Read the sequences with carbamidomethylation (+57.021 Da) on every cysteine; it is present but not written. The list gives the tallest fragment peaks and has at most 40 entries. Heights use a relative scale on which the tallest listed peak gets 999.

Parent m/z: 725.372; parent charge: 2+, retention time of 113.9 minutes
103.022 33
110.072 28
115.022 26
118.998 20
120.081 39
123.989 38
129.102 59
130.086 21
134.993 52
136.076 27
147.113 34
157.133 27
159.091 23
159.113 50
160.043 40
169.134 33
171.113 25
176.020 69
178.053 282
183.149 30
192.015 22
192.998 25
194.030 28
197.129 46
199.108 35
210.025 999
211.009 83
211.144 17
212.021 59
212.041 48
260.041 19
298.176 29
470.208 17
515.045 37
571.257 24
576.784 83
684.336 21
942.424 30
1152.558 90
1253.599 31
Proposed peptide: VPTPLEEITCYK
Conf.: 0.90
Monoisotopic mass: 1448.7221 Da | Bond coverage: 7 of 11 | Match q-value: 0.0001 | Protein match: Cleavage and polyadenylation specificity factor subunit 4 (Clp, Q9VPT8) | Organism: Drosophila melanogaster | Precursor neutral mass: 1448.729 Da
Ions assigned: 129.102: y1-H2O, 130.086: y1-NH3, 136.076: imm(Y), 147.113: y1, 169.134: a2, 197.129: b2, 298.176: b3, 470.208: y3, 571.257: y4, 576.784: y9²⁺, 684.336: y5, 942.424: y7, 1152.558: y9, 1253.599: y10

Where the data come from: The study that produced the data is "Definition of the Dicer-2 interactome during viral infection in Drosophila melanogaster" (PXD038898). The origin of the sample is Drosophila melanogaster. Whole flies lysed, anti-GFP immunoprecipitation (uMACS), methanol/ammonium acetate precipitation, reduction-alkylation, trypsin digestion; nanoLC C18 reversed-phase, Q Exactive Plus, positive mode DDA, HCD; spectral counting. Sample details: material: whole adult flies; extract: anti-GFP immunoprecipitate. Peptides were generated by digestion with trypsin.